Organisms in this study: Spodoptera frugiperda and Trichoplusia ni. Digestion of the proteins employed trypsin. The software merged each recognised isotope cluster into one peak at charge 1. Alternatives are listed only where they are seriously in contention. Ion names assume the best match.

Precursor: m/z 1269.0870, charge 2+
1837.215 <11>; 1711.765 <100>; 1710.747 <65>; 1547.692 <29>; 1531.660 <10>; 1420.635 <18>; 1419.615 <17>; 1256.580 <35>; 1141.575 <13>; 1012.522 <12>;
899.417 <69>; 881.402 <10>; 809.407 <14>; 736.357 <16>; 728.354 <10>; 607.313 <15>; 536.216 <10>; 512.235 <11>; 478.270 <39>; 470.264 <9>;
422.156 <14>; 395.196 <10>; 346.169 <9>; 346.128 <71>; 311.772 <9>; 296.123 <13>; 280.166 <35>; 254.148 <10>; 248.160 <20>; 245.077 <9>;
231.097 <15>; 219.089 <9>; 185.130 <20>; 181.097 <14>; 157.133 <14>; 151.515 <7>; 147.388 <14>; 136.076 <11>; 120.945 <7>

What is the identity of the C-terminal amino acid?
K, lysine.

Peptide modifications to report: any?
The answer is no.

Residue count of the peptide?
21 residues.

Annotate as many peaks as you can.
{"y2": 248.160, "y4": 478.270, "y5": 607.313, "y6": 736.357, "y7": 899.417, "y8": 1012.522, "y10": 1256.580, "y11": 1419.615, "y12": 1547.692, "y13": 1710.747, "b2": 185.130, "b7": 728.354, "y7-H2O": 881.402, "b5-H2O": 512.235, "b8-H2O": 809.407, "a2": 157.133, "internal-TE": 231.097, "internal-ED": 245.077, "internal-TED": 346.128, "internal-YEE": 422.156, "immonium Y": 136.076, "y13 M+1": 1711.765}

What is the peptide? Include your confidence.
ALTEDPTVYQYDEIYEEMVTK, 99%

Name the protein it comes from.
Nuclear speckle splicing regulatory protein 1 (LOC113496540, A0A7E5VTX4, Trichoplusia ni), residues 61 to 81.